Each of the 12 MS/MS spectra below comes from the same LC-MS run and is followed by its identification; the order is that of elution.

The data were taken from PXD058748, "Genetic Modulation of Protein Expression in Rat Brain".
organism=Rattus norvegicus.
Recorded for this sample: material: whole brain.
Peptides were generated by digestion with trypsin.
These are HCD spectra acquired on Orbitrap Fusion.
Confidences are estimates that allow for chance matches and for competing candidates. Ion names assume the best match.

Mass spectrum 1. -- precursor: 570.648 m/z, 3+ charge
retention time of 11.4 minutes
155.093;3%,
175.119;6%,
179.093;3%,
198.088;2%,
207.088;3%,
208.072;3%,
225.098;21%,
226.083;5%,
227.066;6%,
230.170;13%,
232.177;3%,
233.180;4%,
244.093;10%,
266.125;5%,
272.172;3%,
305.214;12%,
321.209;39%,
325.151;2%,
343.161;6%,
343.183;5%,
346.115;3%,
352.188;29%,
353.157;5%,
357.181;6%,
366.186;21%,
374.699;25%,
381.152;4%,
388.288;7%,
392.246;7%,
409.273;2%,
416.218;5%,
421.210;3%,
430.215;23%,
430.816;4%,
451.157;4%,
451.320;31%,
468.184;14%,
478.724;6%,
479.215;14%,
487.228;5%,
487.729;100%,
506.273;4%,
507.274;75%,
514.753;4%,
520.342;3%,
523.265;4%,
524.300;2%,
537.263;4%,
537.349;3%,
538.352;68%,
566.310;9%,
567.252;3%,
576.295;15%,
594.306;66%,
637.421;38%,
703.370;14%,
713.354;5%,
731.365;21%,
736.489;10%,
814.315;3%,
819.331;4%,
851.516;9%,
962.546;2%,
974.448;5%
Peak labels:
| m/z | ion |
|---|---|
| 451.32 | y1 |
| 538.35 | y2 |
| 637.42 | y3 |
| 736.49 | y4 |
| 851.52 | y5 |
| 392.25 | b1 |
| 507.27 | b2 |
| 594.31 | b3 |
| 731.37 | b4 |
| 366.19 | b4 2+ |
| 430.22 | b5 2+ |
| 974.45 | b6 |
| 487.73 | b6 2+ |
| 537.26 | b7 2+ |
| 520.34 | y2-H2O |
| 962.55 | y6-NH3 |
| 576.30 | b3-H2O |
| 713.35 | b4-H2O |
| 357.18 | b4-H2O 2+ |
| 421.21 | b5-H2O 2+ |
| 478.72 | b6-H2O 2+ |
| 479.22 | b6-NH3 2+ |
| 566.31 | a3 |
| 703.37 | a4 |
| 207.09 | internal-SH-H2O |
| 225.10 | internal-SH |
| 244.09 | internal-QD |
| 266.13 | internal-HQ |
| 343.16 | internal-QDV |
| 353.16 | internal-SHQ |
| 381.15 | internal-HQD |
| 468.18 | internal-DSHQ |
| 305.21 | tag ion |
Proposed sequence: [TMTpro]-SDSHQDVVSK[TMTpro] (99%)
Bond coverage: 9 of 9
Order not shown by the fragments: none

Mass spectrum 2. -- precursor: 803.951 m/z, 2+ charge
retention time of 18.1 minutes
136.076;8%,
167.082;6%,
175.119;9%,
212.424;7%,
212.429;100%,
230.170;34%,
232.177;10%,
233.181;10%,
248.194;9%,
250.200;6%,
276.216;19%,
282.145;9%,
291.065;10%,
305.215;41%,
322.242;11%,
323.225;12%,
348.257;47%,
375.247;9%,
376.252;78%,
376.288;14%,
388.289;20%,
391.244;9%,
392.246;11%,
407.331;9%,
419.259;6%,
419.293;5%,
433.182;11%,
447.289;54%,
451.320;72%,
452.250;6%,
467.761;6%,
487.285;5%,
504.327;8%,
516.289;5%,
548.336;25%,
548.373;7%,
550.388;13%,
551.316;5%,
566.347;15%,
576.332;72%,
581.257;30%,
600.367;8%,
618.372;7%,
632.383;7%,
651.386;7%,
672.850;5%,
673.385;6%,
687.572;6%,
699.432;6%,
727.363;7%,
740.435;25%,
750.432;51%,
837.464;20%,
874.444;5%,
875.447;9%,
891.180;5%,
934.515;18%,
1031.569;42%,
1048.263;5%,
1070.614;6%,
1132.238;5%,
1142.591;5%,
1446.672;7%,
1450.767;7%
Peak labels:
| m/z | ion |
|---|---|
| 451.32 | y1 |
| 566.35 | y2 |
| 750.43 | y4 |
| 837.46 | y5 |
| 934.52 | y6 |
| 467.76 | y6 2+ |
| 1031.57 | y7 |
| 516.29 | y7 2+ |
| 376.25 | b1 |
| 447.29 | b2 |
| 576.33 | b3 |
| 673.39 | b4 |
| 348.26 | a1 |
| 419.29 | a2 |
| 548.34 | a3 |
| 282.15 | internal-PPS |
| 581.26 | internal-PPSPSD |
| 305.22 | tag ion |
Proposed sequence: [TMTpro]-AAEPPSPSDK[TMTpro] (99%)
Bond coverage: 8 of 9
Order not shown by the fragments: P7-S8

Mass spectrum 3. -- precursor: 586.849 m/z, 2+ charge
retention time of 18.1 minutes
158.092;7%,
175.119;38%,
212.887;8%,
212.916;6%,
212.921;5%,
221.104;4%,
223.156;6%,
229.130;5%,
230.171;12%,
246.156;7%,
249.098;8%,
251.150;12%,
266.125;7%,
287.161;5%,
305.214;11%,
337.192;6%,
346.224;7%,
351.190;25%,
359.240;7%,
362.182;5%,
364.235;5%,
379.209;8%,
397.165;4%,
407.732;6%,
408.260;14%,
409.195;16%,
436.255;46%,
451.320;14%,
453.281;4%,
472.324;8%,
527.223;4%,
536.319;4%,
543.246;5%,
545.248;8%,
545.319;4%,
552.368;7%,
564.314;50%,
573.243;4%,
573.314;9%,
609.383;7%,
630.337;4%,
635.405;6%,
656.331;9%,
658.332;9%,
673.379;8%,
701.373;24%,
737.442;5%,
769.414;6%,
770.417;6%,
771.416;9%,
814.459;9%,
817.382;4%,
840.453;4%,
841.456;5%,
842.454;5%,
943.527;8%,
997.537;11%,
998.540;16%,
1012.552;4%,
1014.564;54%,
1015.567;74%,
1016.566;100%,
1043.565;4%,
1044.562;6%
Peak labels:
| m/z | ion |
|---|---|
| 175.12 | y1 |
| 246.16 | y2 |
| 359.24 | y3 |
| 472.32 | y4 |
| 609.38 | y5 |
| 737.44 | y6 |
| 436.26 | b1 |
| 564.31 | b2 |
| 701.37 | b3 |
| 814.46 | b4 |
| 407.73 | b4 2+ |
| 158.09 | y1-NH3 |
| 229.13 | y2-NH3 |
| 408.26 | a1 |
| 536.32 | a2 |
| 673.38 | a3 |
| 364.24 | internal-HLI |
| 379.21 | internal-QHL |
| 305.21 | tag ion |
Proposed sequence: [TMTpro]-MQHLIAR (99%)
Bond coverage: 6 of 6
Order not shown by the fragments: none

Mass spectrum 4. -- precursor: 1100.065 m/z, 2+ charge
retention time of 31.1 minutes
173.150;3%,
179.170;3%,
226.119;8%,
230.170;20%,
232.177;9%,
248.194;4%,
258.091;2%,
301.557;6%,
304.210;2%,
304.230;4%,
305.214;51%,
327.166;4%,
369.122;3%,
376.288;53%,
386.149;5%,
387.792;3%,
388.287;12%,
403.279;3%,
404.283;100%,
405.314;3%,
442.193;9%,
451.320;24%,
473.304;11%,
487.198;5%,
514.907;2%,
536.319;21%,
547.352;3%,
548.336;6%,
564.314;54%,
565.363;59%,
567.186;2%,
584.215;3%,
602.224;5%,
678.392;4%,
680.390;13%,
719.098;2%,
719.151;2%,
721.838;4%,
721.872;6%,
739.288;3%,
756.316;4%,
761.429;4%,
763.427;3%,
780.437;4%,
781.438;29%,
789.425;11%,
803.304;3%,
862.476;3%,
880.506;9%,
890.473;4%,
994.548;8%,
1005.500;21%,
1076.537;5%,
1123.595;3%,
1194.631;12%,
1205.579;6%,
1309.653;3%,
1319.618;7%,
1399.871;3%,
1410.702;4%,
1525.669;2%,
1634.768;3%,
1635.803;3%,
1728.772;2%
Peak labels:
| m/z | ion |
|---|---|
| 451.32 | y1 |
| 565.36 | y2 |
| 680.39 | y3 |
| 781.44 | y4 |
| 880.51 | y5 |
| 994.55 | y6 |
| 1123.60 | y7 |
| 1194.63 | y8 |
| 1309.65 | y9 |
| 1410.70 | y10 |
| 1635.80 | y12 |
| 404.28 | b1 |
| 564.31 | b2 |
| 789.43 | b4 |
| 890.47 | b5 |
| 1005.50 | b6 |
| 1076.54 | b7 |
| 1205.58 | b8 |
| 1319.62 | b9 |
| 1634.77 | b12 |
| 547.35 | y2-H2O |
| 548.34 | y2-NH3 |
| 763.43 | y4-H2O |
| 376.29 | a1 |
| 536.32 | a2 |
| 761.43 | a4 |
| 862.48 | a5 |
| 226.12 | internal-PQ |
| 258.09 | internal-C[Carbamidomethyl]P |
| 327.17 | internal-PQT |
| 386.15 | internal-C[Carbamidomethyl]PQ |
| 442.19 | internal-PQTD |
| 487.20 | internal-C[Carbamidomethyl]PQT |
| 305.21 | tag ion |
Proposed sequence: [TMTpro]-VC[Carbamidomethyl]PQTDAENVTDNK[TMTpro] (99%)
Bond coverage: 12 of 13
Order not shown by the fragments: P3-Q4

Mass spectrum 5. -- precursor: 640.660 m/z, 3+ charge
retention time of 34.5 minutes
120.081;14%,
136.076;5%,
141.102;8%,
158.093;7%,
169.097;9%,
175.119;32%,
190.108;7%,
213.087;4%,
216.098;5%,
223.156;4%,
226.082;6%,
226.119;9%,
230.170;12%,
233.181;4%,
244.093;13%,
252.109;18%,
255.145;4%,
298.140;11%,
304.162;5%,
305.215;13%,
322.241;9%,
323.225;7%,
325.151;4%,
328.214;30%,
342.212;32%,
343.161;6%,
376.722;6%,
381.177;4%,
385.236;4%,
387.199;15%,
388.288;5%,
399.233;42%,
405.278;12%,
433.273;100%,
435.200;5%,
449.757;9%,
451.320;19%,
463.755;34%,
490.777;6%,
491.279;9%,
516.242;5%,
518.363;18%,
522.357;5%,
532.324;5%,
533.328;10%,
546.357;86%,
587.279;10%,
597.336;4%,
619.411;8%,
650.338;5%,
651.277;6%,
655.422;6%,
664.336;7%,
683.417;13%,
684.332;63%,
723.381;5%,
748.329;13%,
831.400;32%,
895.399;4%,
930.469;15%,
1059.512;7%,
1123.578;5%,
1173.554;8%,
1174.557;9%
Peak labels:
| m/z | ion |
|---|---|
| 175.12 | y1 |
| 304.16 | y2 |
| 651.28 | y5 |
| 748.33 | y6 |
| 895.40 | y7 |
| 433.27 | b1 |
| 546.36 | b2 |
| 683.42 | b3 |
| 342.21 | b3 2+ |
| 399.23 | b4 2+ |
| 463.76 | b5 2+ |
| 158.09 | y1-NH3 |
| 387.20 | y3-CH4SO |
| 516.24 | y4-CH4SO |
| 587.28 | y5-CH4SO |
| 684.33 | y6-CH4SO |
| 831.40 | y7-CH4SO |
| 930.47 | y8-CH4SO |
| 1059.51 | y9-CH4SO |
| 1173.55 | y10-CH4SO |
| 405.28 | a1 |
| 518.36 | a2 |
| 655.42 | a3 |
| 141.10 | internal-PA-CO |
| 169.10 | internal-PA |
| 216.10 | internal-NE-CO |
| 226.08 | internal-NE-H2O |
| 244.09 | internal-NE |
| 252.11 | internal-HN |
| 298.14 | internal-PAE |
| 325.15 | internal-NEV-H2O |
| 343.16 | internal-NEV |
| 120.08 | imm(F) |
| 305.22 | tag ion |
| 1174.56 | y10-CH4SO isotope |
Proposed sequence: [TMTpro]-QLHNEVFPAEM[Oxidation]ER (99%)
Bond coverage: 10 of 12
Order not shown by the fragments: A9-M11

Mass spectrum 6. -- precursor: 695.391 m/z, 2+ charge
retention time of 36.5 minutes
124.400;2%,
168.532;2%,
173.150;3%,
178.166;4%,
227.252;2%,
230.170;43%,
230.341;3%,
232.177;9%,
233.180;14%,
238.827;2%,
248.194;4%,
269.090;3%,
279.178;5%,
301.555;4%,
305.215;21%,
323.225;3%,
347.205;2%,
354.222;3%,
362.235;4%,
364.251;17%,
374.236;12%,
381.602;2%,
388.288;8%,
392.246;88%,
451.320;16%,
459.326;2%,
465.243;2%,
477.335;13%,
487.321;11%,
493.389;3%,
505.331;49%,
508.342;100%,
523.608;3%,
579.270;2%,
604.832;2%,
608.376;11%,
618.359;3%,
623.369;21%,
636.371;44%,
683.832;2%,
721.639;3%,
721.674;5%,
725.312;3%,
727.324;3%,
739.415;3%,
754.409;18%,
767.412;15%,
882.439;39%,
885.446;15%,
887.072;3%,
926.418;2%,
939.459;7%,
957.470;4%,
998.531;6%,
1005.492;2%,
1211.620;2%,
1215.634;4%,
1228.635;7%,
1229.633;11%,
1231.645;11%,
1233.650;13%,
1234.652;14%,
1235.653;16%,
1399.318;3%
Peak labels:
| m/z | ion |
|---|---|
| 451.32 | y1 |
| 508.34 | y2 |
| 623.37 | y3 |
| 754.41 | y4 |
| 885.45 | y5 |
| 998.53 | y6 |
| 392.25 | b1 |
| 505.33 | b2 |
| 636.37 | b3 |
| 767.41 | b4 |
| 882.44 | b5 |
| 939.46 | b6 |
| 487.32 | b2-H2O |
| 618.36 | b3-H2O |
| 364.25 | a1 |
| 477.34 | a2 |
| 608.38 | a3 |
| 739.42 | a4 |
| 305.22 | tag ion |
Proposed sequence: [TMTpro]-SIMMDGK[TMTpro] (99%)
Bond coverage: 6 of 6
Order not shown by the fragments: none

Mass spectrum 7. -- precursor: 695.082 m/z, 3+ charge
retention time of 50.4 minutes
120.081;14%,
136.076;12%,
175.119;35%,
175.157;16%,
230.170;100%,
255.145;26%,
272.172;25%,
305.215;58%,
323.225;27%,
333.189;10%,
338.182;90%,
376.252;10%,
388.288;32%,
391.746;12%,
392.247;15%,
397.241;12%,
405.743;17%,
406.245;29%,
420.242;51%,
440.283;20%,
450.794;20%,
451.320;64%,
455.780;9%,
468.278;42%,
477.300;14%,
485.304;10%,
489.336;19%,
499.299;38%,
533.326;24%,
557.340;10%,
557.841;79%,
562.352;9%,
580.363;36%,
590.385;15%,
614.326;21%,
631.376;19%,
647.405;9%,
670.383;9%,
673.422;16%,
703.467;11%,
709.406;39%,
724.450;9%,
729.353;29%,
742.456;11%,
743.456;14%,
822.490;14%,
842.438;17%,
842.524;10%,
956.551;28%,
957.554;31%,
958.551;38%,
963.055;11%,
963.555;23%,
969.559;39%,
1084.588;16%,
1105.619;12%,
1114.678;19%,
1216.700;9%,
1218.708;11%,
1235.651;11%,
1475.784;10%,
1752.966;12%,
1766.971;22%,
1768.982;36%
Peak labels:
| m/z | ion |
|---|---|
| 451.32 | y1 |
| 580.36 | y2 |
| 709.41 | y3 |
| 822.49 | y4 |
| 969.56 | y5 |
| 1084.59 | y6 |
| 468.28 | b1 |
| 450.79 | b2 2+ |
| 1114.68 | b4 |
| 557.84 | b4 2+ |
| 631.38 | b5 2+ |
| 562.35 | y2-H2O |
| 440.28 | a1 |
| 647.41 | internal-K[TMTpro]VD |
| 120.08 | imm(F) |
| 136.08 | imm(Y) |
| 305.22 | tag ion |
Proposed sequence: [TMTpro]-YK[TMTpro]VDFIEEK[TMTpro] (99%)
Bond coverage: 8 of 8
Order not shown by the fragments: none

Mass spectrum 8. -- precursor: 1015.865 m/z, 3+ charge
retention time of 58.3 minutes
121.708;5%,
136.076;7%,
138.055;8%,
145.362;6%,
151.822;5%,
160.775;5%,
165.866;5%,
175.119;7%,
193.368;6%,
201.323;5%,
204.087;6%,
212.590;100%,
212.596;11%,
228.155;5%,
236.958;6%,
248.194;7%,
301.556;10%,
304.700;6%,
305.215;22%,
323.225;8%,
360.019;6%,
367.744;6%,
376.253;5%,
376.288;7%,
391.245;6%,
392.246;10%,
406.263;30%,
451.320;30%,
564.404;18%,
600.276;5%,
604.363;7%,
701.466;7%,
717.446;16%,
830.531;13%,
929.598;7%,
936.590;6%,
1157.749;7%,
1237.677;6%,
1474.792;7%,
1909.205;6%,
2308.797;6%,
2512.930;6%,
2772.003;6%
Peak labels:
| m/z | ion |
|---|---|
| 451.32 | y1 |
| 564.40 | y2 |
| 701.47 | y3 |
| 1237.68 | y8 |
| 406.26 | b1 |
| 604.36 | b3 |
| 717.45 | b4 |
| 830.53 | b5 |
| 929.60 | b6 |
| 1474.79 | y11-CH4SO |
| 136.08 | imm(Y) |
| 305.22 | tag ion |
Proposed sequence: [TMTpro]-TPTLIVYGDQDPM[Oxidation]GSSSFQHLK[TMTpro] (90%)
Bond coverage: 9 of 21
Order not shown by the fragments: P2-T3, Y7-G14, S15-Q19

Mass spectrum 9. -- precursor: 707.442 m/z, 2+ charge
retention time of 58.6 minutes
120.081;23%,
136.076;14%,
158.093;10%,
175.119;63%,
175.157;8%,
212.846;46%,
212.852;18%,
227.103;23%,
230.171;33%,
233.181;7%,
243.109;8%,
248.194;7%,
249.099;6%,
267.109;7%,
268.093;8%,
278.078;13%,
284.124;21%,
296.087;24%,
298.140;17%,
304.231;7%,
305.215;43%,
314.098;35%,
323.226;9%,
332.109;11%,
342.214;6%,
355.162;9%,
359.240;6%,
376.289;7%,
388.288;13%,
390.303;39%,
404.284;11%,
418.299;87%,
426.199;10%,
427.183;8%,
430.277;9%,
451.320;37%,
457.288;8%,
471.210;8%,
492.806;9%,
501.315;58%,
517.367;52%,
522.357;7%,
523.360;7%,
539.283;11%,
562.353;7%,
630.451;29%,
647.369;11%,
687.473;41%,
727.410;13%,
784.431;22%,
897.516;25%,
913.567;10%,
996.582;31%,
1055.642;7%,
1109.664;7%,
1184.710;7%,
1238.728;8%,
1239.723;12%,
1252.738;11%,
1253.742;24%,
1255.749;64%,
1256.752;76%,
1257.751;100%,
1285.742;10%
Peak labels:
| m/z | ion |
|---|---|
| 175.12 | y1 |
| 359.24 | y3 |
| 430.28 | y4 |
| 501.32 | y5 |
| 727.41 | y7 |
| 784.43 | y8 |
| 897.52 | y9 |
| 996.58 | y10 |
| 418.30 | b1 |
| 517.37 | b2 |
| 630.45 | b3 |
| 687.47 | b4 |
| 913.57 | b6 |
| 1055.64 | b8 |
| 158.09 | y1-NH3 |
| 342.21 | y3-NH3 |
| 390.30 | a1 |
| 284.12 | internal-GPE |
| 298.14 | internal-PEA |
| 355.16 | internal-GPEA |
| 305.22 | tag ion |
Proposed sequence: [TMTpro]-LVLGPEAALAR (99%)
Bond coverage: 8 of 10
Order not shown by the fragments: P5-E6, L9-A10

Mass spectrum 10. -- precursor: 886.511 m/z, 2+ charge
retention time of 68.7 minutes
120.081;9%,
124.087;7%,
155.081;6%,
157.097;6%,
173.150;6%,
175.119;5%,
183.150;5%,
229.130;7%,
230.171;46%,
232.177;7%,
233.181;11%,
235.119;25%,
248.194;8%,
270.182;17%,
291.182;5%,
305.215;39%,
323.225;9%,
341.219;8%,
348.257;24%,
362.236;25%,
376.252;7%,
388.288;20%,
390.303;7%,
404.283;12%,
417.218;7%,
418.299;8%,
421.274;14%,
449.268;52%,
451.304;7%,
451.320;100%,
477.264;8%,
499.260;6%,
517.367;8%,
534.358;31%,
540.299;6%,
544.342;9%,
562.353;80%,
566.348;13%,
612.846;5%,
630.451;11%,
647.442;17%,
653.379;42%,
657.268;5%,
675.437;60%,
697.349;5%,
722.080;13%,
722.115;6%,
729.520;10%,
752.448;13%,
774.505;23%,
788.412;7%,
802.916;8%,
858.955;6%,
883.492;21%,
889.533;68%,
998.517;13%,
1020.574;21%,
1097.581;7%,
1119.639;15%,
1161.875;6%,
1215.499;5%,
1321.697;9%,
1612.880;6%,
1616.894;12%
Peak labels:
| m/z | ion |
|---|---|
| 451.32 | y1 |
| 566.35 | y2 |
| 653.38 | y3 |
| 752.45 | y4 |
| 883.49 | y5 |
| 998.52 | y6 |
| 1097.58 | y7 |
| 362.24 | b1 |
| 449.27 | b2 |
| 562.35 | b3 |
| 675.44 | b4 |
| 774.51 | b5 |
| 889.53 | b6 |
| 1020.57 | b7 |
| 1119.64 | b8 |
| 1321.70 | b10 |
| 544.34 | b3-H2O |
| 421.27 | a2 |
| 534.36 | a3 |
| 647.44 | a4 |
| 305.22 | tag ion |
Proposed sequence: [TMTpro]-GSLIVDMVSDK[TMTpro] (99%)
Bond coverage: 10 of 10
Order not shown by the fragments: none

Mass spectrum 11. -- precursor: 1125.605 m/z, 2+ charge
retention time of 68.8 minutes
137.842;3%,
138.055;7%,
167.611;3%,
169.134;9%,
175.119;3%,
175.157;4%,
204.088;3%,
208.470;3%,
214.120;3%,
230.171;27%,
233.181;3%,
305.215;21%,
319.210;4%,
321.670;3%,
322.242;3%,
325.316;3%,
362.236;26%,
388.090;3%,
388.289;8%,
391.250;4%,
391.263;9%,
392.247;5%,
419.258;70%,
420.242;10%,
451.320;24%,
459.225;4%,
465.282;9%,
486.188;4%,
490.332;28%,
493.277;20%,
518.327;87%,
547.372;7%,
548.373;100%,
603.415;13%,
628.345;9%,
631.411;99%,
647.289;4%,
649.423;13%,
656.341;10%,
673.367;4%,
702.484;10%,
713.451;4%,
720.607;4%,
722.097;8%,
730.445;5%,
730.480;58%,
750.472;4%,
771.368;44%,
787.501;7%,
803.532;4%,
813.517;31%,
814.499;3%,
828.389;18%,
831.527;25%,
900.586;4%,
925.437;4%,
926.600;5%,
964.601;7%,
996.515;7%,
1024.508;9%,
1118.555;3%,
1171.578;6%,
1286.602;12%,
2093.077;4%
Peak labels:
| m/z | ion |
|---|---|
| 451.32 | y1 |
| 548.37 | y2 |
| 649.42 | y3 |
| 750.47 | y4 |
| 964.60 | y6 |
| 362.24 | b1 |
| 493.28 | b2 |
| 656.34 | b3 |
| 771.37 | b4 |
| 828.39 | b5 |
| 925.44 | b6 |
| 1024.51 | b7 |
| 1171.58 | b8 |
| 1286.60 | b9 |
| 631.41 | y3-H2O |
| 465.28 | a2 |
| 628.35 | a3 |
| 996.52 | a7 |
| 459.23 | internal-PVFD |
| 305.22 | tag ion |
Proposed sequence: [TMTpro]-GMYDGPVFDLTTTPK[TMTpro] (99%)
Bond coverage: 13 of 14
Order not shown by the fragments: L10-T11

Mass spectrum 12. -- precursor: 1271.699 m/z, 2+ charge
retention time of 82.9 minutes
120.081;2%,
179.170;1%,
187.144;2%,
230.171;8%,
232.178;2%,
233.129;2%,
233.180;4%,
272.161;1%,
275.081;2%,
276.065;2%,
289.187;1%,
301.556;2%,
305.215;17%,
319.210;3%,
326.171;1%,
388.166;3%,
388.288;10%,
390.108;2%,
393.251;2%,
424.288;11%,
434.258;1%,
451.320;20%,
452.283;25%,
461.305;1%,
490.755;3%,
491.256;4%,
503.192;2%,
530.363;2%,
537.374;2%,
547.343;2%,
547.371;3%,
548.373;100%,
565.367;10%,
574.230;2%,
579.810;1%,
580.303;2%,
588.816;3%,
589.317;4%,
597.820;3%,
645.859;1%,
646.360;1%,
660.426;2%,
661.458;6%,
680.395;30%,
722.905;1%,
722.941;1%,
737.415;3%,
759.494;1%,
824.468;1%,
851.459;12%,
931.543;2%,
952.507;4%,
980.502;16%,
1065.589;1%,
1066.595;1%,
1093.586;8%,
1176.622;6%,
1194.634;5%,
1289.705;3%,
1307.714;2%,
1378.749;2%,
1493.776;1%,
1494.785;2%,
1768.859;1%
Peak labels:
| m/z | ion |
|---|---|
| 451.32 | y1 |
| 548.37 | y2 |
| 661.46 | y3 |
| 452.28 | b1 |
| 565.37 | b2 |
| 680.40 | b3 |
| 737.42 | b4 |
| 851.46 | b5 |
| 980.50 | b6 |
| 1093.59 | b7 |
| 1194.63 | b8 |
| 1307.71 | b9 |
| 1378.75 | b10 |
| 1493.78 | b11 |
| 530.36 | y2-H2O |
| 1176.62 | b8-H2O |
| 1289.71 | b9-H2O |
| 424.29 | a1 |
| 537.37 | a2 |
| 952.51 | a6 |
| 1065.59 | a7 |
| 275.08 | internal-C[Carbamidomethyl]N |
| 276.07 | internal-DC[Carbamidomethyl] |
| 388.17 | internal-C[Carbamidomethyl]NL |
| 390.11 | internal-DC[Carbamidomethyl]N |
| 503.19 | internal-DC[Carbamidomethyl]NL |
| 120.08 | imm(F) |
| 305.22 | tag ion |
| 1066.60 | a7 isotope |
| 1494.79 | b11 isotope |
Proposed sequence: [TMTpro]-FLDGNELTLADC[Carbamidomethyl]NLLPK[TMTpro] isolated at M+1 (90%)
Bond coverage: 14 of 16
Order not shown by the fragments: C12-L14